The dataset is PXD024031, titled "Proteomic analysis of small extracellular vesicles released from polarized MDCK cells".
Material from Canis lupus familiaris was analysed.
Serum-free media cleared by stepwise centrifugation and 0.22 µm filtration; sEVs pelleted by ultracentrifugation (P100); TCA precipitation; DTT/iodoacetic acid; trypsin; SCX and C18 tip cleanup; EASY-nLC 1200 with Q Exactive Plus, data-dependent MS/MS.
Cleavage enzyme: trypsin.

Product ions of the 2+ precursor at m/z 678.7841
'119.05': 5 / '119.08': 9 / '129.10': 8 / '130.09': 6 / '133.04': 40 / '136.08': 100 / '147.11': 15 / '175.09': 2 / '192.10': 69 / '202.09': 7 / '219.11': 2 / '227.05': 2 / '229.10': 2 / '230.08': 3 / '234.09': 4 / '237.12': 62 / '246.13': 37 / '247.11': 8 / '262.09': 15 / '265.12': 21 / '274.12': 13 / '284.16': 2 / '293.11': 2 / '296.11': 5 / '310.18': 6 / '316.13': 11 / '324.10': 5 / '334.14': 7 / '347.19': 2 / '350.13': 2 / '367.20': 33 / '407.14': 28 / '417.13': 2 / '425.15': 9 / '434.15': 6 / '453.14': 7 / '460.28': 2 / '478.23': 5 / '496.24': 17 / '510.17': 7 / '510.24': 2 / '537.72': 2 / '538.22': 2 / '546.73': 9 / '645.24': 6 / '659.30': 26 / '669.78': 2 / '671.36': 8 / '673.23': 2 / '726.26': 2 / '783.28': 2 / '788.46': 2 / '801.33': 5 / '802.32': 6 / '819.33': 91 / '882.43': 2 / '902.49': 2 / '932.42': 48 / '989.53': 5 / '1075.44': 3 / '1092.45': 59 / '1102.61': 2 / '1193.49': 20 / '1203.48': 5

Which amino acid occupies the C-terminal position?
K = lysine.

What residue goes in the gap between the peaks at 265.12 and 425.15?
The two peaks differ by 160.03; this matches cysteine (C) with carbamidomethylation, residue mass 160.03.

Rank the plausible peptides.
YTC[+57.0215]IC[+57.0215]YEGYK - very high, 99%

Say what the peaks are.
- y1-H2O, 129.10
- y1-NH3, 130.09
- imm C(cam), 133.04
- imm Y, 136.08
- y1, 147.11
- int(TC[+57.0215]-CO), 234.09
- a2, 237.12
- int(C[+57.0215]I-CO), 246.13
- b2-H2O, 247.11
- int(TC[+57.0215]), 262.09
- b2, 265.12
- int(C[+57.0215]I), 274.12
- int(YE), 293.11
- int(C[+57.0215]Y-CO), 296.11
- y2, 310.18
- int(C[+57.0215]Y), 324.10
- int(YEG), 350.13
- y3, 367.20
- b3-H2O, 407.14
- b3, 425.15
- int(C[+57.0215]IC[+57.0215]), 434.15
- int(C[+57.0215]YE), 453.14
- y4-H2O, 478.23
- y4, 496.24
- int(C[+57.0215]YEG), 510.17
- y8-H2O++, 537.72
- y8-H2O++ M+1, 538.22
- y8++, 546.73
- y5, 659.30
- precursor-H2O++, 669.78
- y6-H2O, 801.33
- y6-NH3, 802.32
- y6, 819.33
- y7, 932.42
- y8, 1092.45
- y9, 1193.49

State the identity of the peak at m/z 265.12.
That's b2 at m/z 265.12, in other words the first 2 residues (YT), charge 1+.